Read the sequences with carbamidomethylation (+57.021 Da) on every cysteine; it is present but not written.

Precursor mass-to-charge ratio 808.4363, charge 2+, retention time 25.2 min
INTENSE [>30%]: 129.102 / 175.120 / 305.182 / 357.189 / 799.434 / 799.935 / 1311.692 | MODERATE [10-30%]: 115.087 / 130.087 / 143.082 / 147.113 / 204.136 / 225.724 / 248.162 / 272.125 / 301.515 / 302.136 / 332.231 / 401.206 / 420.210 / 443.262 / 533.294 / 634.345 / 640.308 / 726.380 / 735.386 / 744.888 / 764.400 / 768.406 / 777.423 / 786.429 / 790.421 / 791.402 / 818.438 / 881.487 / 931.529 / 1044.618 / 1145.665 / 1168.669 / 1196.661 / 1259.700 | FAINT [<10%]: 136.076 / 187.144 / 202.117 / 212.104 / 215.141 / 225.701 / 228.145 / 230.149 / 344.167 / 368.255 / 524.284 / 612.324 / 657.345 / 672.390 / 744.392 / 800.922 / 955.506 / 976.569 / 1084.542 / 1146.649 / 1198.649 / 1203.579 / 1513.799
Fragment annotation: 147.113 -> y1, 248.162 -> y2, 305.182 -> y3, 420.210 -> y4, 533.294 -> y5, 634.345 -> y6, 735.386 -> y7, 976.569 -> y9, 1259.700 -> y12, 228.145 -> b2, 357.189 -> b3, 640.308 -> b6, 768.406 -> b7, 881.487 -> b8, 1196.661 -> b11, 1311.692 -> b12, 129.102 -> y1-H2O, 130.087 -> y1-NH3, 230.149 -> y2-H2O, 726.380 -> b14-H2O 2+, 1168.669 -> a11, 799.434 -> p-H2O 2+, 187.144 -> internal LT-CO, 215.141 -> internal LT, 799.935 -> p-H2O 2+ 13C
Putative peptide: RAEPGEKLTTLDGTK
Probability: 0.99
Other candidates: n/a
Intensity explained: 57% | Bond coverage: 11 of 14 | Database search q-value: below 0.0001 | From protein: Phenylalanine--tRNA ligase beta subunit (pheT, A0ABY6I5A8) | Protein positions: 289-303 | Neutral mass: 1614.858 Da | Order not fixed by the main ion series: R1-A2, P4-E6

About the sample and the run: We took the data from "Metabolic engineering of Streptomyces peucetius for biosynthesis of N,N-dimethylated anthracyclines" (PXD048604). The analysed material came from Streptomyces peucetius subsp. caesius. The proteins were cleaved with trypsin. Precursors were fragmented using HCD; instrument: Q Exactive HF.